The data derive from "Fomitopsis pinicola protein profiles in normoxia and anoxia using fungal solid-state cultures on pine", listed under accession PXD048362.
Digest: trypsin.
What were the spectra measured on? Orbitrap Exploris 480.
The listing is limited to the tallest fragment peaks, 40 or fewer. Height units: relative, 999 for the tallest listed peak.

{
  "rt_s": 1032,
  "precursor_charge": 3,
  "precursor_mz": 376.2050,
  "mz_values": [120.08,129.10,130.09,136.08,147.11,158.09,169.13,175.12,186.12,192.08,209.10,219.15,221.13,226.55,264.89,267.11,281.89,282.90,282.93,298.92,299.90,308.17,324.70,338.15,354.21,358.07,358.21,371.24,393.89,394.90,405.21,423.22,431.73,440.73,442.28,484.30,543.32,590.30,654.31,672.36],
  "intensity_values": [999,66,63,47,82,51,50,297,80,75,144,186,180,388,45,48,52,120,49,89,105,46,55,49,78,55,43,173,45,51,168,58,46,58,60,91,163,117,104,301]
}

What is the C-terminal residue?
R (arginine).

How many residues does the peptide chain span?
Residues: 10.

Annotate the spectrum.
[(120.08, "imm(F)"), (158.09, "y1-NH3+"), (175.12, "y1+"), (186.12, "y3++"), (209.10, "int AH"), (219.15, "a2+"), (267.11, "int HE"), (308.17, "int VAH"), (354.21, "y3-NH3+"), (371.24, "y3+"), (405.21, "y7++"), (431.73, "y8-H2O++"), (440.73, "y8++"), (442.28, "y4+"), (543.32, "y5+"), (672.36, "y6+")]

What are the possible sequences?
FVAHETAPVR
Est. probability: 0.99

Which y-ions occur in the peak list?
y1, y3, y4, y5, y6, y7 and y8.

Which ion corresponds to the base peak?
The peak at m/z 120.08 is the ion imm(F), which here means the immonium ion of phenylalanine.

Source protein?
Heat shock protein 30 (FOMPIDRAFT_1023944, S8E579, Fomitopsis schrenkii), residues 256 to 265.